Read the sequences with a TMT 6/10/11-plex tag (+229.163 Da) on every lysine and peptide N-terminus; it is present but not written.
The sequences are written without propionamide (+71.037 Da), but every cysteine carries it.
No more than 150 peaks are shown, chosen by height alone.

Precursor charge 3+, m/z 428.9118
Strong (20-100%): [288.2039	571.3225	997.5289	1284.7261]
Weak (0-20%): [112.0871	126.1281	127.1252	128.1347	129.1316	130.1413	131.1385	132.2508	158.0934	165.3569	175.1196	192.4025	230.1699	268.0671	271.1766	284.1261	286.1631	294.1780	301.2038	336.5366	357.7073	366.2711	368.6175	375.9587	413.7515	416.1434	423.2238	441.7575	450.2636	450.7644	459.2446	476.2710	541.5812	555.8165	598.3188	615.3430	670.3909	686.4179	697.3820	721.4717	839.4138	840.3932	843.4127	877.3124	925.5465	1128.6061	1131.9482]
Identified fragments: 112.0871 [imm. R-NH3], 126.1281 [tag reporter], 127.1252 [tag reporter], 128.1347 [tag reporter], 129.1316 [tag reporter], 130.1413 [tag reporter], 131.1385 [tag reporter], 158.0934 [y(1)-NH3], 175.1196 [y(1)], 230.1699 [cleaved tag], 271.1766 [y(2)-NH3], 284.1261 [internal-PAD], 286.1631 [y(5)++], 288.2039 [y(2)], 357.7073 [b(5)++], 413.7515 [y(7)++], 441.7575 [b(7)++], 459.2446 [b(3)], 555.8165 [b(9)++], 571.3225 [y(5)], 598.3188 [b(4)-NH3], 615.3430 [b(4)], 670.3909 [y(6)], 697.3820 [b(5)-NH3], 997.5289 [b(8)], 1284.7261 [prec]
Candidate peptides:
#1 GGDRVPADLR, high, 98%
PTMs: only the fixed ones | Cleavages seen: 6 of 9 | Order not shown by the fragments: G1-D3, P6-A7

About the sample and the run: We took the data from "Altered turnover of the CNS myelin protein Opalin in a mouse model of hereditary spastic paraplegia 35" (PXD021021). Taxon: Mus musculus. Recorded for this sample: material: brain myelin; mixed conditions: wild type and FA2H knockout at 6, 13 and 17 months. The peptides come from proteins digested with trypsin. The mass spectrometer used for acquisition was LTQ Orbitrap Velos. The peak lists were processed by MaxQuant, which moves fragments of known charge to their 1+ m/z.